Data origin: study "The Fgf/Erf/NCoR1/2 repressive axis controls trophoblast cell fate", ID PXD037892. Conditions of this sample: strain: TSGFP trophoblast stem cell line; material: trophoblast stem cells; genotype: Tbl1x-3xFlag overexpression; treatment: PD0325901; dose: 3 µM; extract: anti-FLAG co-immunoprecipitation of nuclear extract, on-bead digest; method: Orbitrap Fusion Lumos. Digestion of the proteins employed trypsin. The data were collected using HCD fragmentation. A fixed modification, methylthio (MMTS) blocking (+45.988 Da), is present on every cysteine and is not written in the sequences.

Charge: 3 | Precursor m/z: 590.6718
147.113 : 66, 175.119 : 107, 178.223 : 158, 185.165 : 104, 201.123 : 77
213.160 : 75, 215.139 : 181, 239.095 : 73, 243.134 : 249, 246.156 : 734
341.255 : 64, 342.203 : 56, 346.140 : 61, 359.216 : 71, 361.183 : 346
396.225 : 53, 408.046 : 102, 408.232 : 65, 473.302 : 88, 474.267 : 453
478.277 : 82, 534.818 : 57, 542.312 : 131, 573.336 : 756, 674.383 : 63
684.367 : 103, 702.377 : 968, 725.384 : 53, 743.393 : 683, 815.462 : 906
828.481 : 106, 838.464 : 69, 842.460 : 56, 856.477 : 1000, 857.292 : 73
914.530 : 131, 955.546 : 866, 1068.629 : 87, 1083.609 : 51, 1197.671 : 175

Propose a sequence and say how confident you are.
1) KVIEASDIVLEVLDAR (almost certain)

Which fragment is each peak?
{"856.477": "b(8)", "702.377": "y(6)", "815.462": "y(7)", "955.546": "b(9)", "573.336": "y(5)", "246.156": "y(2)", "743.393": "b(7)", "474.267": "y(4)", "361.183": "y(3)", "243.134": "internal IE", "215.139": "internal IE-CO", "1197.671": "b(11)", "914.530": "y(8)", "175.119": "y(1)", "828.481": "a(8)", "185.165": "internal VI-CO", "684.367": "y(6)-H2O", "1068.629": "b(10)", "478.277": "b(9)++", "213.160": "internal VI", "838.464": "b(8)-H2O", "408.232": "y(7)++", "341.255": "b(3)", "534.818": "b(10)++", "342.203": "internal VIE", "725.384": "b(7)-H2O"}

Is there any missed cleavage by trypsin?
Uncut after K1; total 1.

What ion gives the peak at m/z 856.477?
Ion b(8) is the peak at m/z 856.477: the first 8 residues (KVIEASDI), charge 1+.

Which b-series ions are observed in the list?
b3, b7, b8, b9, b10 and b11.